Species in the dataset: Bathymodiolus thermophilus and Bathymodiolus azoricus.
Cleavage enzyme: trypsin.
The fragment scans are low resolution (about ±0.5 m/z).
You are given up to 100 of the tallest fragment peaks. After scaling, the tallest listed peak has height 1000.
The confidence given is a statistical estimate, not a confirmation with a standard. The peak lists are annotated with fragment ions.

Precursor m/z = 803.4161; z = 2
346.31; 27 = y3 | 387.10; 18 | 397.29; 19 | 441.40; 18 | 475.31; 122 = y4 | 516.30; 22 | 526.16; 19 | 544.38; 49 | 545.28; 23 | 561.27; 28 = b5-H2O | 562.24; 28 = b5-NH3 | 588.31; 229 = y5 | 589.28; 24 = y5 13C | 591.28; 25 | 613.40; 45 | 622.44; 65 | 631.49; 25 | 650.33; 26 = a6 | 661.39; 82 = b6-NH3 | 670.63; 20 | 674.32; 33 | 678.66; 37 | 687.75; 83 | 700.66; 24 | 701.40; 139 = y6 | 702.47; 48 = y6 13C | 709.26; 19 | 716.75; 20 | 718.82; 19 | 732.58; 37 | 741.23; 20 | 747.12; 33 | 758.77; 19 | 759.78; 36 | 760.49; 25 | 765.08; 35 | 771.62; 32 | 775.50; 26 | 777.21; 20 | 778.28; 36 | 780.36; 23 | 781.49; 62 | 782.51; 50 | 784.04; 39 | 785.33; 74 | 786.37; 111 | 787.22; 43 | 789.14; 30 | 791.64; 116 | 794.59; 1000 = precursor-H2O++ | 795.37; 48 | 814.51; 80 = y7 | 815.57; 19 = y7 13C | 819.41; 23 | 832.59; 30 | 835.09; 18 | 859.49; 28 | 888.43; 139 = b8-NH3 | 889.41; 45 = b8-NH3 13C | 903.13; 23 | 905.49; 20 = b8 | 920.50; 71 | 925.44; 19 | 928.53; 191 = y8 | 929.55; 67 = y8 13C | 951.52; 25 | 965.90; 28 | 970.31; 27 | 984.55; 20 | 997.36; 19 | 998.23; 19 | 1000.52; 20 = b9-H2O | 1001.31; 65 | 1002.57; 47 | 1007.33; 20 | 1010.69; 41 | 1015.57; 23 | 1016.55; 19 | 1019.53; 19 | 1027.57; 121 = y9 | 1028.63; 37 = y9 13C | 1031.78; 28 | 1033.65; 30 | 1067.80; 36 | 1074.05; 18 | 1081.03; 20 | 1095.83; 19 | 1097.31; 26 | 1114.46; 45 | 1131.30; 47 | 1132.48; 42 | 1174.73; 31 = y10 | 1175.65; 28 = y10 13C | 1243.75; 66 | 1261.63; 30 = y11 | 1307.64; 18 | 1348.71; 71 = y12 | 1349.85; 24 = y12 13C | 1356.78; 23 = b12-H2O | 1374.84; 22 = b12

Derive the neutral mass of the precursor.
The expression (m/z − 1.00728) × 2 evaluates to 1604.818 Da.

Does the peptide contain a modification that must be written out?
No, nothing to report.

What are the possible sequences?
QESSFVNLLLENGR
Confidence in the match: confident

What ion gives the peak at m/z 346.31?
The m/z 346.31 peak is y3, meaning the last 3 residues (NGR), charge 1+.

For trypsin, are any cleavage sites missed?
The peptide contains none.

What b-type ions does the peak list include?
b8 and b12.

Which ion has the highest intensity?
The signal at m/z 794.59 corresponds to precursor-H2O++, namely the whole peptide after loss of water.